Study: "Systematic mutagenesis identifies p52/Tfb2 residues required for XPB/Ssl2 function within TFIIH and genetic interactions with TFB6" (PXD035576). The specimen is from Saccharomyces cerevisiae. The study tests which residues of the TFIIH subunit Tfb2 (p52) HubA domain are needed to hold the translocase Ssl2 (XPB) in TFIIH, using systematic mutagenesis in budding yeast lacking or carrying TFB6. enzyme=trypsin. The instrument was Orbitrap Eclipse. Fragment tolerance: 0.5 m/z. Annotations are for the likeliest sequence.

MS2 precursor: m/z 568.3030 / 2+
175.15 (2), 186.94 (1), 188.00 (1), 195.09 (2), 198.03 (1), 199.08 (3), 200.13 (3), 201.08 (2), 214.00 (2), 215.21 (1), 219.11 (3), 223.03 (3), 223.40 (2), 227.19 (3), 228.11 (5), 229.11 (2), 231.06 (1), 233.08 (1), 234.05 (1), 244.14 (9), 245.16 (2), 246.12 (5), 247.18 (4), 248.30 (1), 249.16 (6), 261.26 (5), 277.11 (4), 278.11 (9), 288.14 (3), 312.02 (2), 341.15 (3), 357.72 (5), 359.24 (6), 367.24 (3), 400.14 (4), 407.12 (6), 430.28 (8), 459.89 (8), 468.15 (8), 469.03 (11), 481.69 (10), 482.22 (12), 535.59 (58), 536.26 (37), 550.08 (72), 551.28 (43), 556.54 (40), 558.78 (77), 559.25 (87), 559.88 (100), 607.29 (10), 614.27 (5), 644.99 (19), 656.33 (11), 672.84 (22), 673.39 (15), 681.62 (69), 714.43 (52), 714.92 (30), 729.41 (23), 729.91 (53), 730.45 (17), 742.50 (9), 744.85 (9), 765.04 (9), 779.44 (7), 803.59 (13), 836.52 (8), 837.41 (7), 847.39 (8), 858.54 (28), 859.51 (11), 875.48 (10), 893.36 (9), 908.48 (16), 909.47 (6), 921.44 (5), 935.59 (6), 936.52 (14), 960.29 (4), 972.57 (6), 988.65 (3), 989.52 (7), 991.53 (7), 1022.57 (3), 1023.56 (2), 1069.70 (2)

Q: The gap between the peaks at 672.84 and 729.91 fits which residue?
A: The gap amounts to 57.07; the matching residue is glycine (G) at residue mass 57.02.

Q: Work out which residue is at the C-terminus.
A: The residue is lysine (K).

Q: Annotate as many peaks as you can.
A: y6 (672.84), y7 (729.91), y8 (858.54), b2 (278.11), b9 (989.52), b2-NH3 (261.26), parent-H2O^2 (559.25), y8+i (859.51)

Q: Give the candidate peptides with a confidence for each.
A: {"YNEGEIAIVK": "98%"}

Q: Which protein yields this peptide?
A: DNA polymerase alpha-associated DNA helicase A (HCS1, P34243), residues 544 to 553.

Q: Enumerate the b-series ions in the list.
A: b2 and b9.

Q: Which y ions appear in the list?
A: y6, y7 and y8.

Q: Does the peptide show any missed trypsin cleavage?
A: The peptide contains none.